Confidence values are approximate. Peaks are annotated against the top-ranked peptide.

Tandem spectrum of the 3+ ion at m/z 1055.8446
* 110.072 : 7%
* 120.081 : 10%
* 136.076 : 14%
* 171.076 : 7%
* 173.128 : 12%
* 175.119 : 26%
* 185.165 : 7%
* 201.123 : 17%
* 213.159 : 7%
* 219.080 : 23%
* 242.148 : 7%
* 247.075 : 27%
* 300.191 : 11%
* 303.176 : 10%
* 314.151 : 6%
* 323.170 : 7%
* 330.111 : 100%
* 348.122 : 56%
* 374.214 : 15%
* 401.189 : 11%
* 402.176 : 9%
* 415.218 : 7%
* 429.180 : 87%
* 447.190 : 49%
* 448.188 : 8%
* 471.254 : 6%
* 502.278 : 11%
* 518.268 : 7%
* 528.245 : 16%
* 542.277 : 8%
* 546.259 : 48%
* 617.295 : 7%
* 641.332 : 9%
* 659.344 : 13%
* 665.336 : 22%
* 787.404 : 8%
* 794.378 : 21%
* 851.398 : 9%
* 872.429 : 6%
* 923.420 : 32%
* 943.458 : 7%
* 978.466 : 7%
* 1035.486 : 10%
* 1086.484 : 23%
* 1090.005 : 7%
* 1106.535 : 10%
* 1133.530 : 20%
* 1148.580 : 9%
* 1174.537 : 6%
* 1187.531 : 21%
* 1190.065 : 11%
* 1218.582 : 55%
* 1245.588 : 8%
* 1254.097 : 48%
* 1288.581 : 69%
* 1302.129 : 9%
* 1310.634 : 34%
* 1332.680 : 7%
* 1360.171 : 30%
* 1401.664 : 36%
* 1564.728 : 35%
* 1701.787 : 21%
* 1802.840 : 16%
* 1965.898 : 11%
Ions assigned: 175.119 is y1+ +R | 303.176 is y2+ +Q | 374.214 is y3+ +A | 502.278 is y4+ +Q | 665.336 is y5+ +Y | 794.378 is y6+ +E | 923.420 is y7+ +E | 1086.484 is y8+ +Y | 1187.531 is y9+ +T | 1288.581 is y10+ +T | 1401.664 is y11+ +I | 1564.728 is y12+ +Y | 1701.787 is y13+ +H | 851.398 is y13++ | 1802.840 is y14+ +T | 1965.898 is y15+ +Y | 1090.005 is y17++ +NV | 1133.530 is y18++ +S | 1190.065 is y19++ +L | 1218.582 is y20++ +G | 1254.097 is y21++ +A | 1310.634 is y22++ +I | 1360.171 is y23++ +V | 247.075 is b2+ +DM | 348.122 is b3+ +T | 447.190 is b4+ +V | 546.259 is b5+ +V | 659.344 is b6+ +I | 787.404 is b8+ +AG | 1245.588 is y21-NH3++ | 1302.129 is y22-NH3++ | 330.111 is b3-H2O+ | 429.180 is b4-H2O+ | 528.245 is b5-H2O+ | 641.332 is b6-H2O+ | 219.080 is a2+ | 173.128 is TV-CO internal | 185.165 is VI-CO internal | 201.123 is TV internal | 213.159 is VI internal | 242.148 is IAG internal | 300.191 is TVV internal | 402.176 is YTH internal | 110.072 is imm. H | 136.076 is imm. Y
Suggested sequence: DMTVVIAGLSNVYTHYITTYEEYQAQR, probability 99%
Modifications: none; Molecular formula: C141H213N35O46S; Share of listed intensity explained: 88%; Bond coverage: 24 of 26; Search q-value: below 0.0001; From protein: Neutral ceramidase (Asah2, Q9JHE3); Protein positions: 540-566; Protein's organism: Mus musculus

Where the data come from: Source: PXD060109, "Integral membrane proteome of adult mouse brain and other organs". Biological source: Mus musculus. The sample: genotype: wild type; material: kidney; extract: integral membrane fraction (carbonate-extracted); time: adult. Digestion of the proteins employed trypsin.